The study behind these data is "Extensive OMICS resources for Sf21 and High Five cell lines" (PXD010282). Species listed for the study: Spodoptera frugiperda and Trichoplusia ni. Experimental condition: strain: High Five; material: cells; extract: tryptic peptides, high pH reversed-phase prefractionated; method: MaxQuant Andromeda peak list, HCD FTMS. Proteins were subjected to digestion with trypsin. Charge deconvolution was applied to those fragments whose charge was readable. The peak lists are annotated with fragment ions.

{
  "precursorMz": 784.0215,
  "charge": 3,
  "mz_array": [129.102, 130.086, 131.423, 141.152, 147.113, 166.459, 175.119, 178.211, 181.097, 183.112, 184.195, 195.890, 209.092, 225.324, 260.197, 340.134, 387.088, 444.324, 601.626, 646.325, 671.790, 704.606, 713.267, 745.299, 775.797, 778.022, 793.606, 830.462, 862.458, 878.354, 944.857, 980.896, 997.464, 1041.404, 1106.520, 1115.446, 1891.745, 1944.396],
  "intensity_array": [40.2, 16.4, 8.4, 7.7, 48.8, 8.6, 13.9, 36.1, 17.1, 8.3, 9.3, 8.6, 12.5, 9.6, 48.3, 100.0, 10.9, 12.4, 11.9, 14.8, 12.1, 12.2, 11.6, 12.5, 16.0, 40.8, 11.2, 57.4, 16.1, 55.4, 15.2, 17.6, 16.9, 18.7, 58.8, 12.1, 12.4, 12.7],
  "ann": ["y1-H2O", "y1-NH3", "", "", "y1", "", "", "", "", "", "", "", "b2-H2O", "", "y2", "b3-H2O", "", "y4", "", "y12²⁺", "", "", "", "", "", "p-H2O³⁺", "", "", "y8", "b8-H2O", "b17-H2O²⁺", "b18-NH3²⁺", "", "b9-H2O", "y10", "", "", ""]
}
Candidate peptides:
1. EPMANTHDYGKDEDSSEALLK 90%
Molecular formula: C98H152N26O39S; Intensity explained: 60%; Bonds covered: 6 of 20; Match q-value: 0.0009; Residues whose order the peaks leave open: E1-Y9, G10-K11, D12-E13, D14-E17, A18-L19